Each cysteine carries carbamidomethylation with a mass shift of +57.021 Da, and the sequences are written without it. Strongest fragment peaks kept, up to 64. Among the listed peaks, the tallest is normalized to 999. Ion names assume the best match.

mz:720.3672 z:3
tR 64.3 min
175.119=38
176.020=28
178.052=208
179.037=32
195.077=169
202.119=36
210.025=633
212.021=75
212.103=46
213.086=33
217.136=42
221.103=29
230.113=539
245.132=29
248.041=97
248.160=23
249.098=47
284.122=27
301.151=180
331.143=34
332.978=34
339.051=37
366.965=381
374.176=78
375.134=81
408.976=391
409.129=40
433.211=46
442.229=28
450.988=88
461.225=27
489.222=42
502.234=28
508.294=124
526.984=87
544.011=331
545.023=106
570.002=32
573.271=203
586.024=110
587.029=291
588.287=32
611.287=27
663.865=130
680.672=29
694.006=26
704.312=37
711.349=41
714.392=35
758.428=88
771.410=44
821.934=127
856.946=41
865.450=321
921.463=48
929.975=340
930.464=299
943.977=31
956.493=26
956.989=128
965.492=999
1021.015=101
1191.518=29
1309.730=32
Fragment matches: 175.119 is y1; 758.428 is y6; 508.294 is y8²⁺; 663.865 is y11²⁺; 714.392 is y12²⁺; 771.410 is y13²⁺; 821.934 is y14²⁺; 865.450 is y15²⁺; 929.975 is y16²⁺; 965.492 is y17²⁺; 230.113 is b2; 301.151 is b3; 856.946 is y15-NH3²⁺; 921.463 is y16-NH3²⁺; 956.493 is y17-H2O²⁺; 956.989 is y17-NH3²⁺; 1021.015 is y18-NH3²⁺; 212.103 is b2-H2O; 213.086 is b2-NH3; 284.122 is b3-NH3; 202.119 is a2
First choice: TQAESTNTPVDRTPPKFNR (confidence 0.99)
Modified residues: none
Calculated monoisotopic mass: 2158.0767 Da
Precursor error: +1.4 ppm
Intensity explained: 43%
Bond coverage: 10 of 18
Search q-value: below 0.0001
Measured neutral mass: 2158.080 Da
Order not fixed by the main ion series: T1-Q2, P9-D11, R12-T13, P14-N18

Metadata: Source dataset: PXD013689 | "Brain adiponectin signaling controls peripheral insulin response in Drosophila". This one is from Drosophila melanogaster. The sample: material: whole larvae lysate; extract: anti-Myc immunoprecipitation. Digestion was done with trypsin. Measurements were performed with Q Exactive as the instrument.